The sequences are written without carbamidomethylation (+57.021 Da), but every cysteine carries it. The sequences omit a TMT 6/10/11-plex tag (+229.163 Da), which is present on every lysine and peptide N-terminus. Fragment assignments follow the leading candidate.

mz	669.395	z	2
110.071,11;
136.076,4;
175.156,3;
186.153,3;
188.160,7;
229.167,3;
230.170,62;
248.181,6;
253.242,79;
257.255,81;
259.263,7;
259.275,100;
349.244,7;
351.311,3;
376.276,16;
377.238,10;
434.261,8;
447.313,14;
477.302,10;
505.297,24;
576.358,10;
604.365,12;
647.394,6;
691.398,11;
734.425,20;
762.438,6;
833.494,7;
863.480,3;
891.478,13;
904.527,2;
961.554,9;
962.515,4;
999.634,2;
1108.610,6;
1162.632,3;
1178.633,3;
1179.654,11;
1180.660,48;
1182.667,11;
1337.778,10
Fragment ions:
230.170	intact tag
349.244	a1
376.276	y1
377.238	b1
434.261	b2
447.313	y2
477.302	a3
505.297	b3
576.358	y3
604.365	b4
647.394	y4
691.398	b5
734.425	y5
762.438	b6
833.494	y6
863.480	a7
891.478	b7
904.527	y7
961.554	y8
962.515	b8
1337.778	precursor
First choice: FGAVSAEAK
Confidence in the match: 99%
Mods: only the fixed ones | Formula: C55[13C]8H102N12[15N]2O17 | Calculated monoisotopic mass: 1336.7756 Da | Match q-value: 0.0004 | Protein match: SAP domain-containing ribonucleoprotein (MGAL_10B071149, A0A8B6HJ30) | Position in protein: 121-129 | Taxon: Mytilus galloprovincialis | Residues the ladder does not order: none

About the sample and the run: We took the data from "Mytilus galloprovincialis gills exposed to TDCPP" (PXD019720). The sample was prepared from Mytilus galloprovincialis. Recorded for this sample: run type: fraction series; material: gills; mixed conditions: control, solvent control (acetone) and TDCPP 10 µg/L at 7 and 28 days; extract: high pH reversed-phase peptide fraction; fraction: fraction 5. Digestion protease: trypsin. Instrument = LTQ Orbitrap Elite.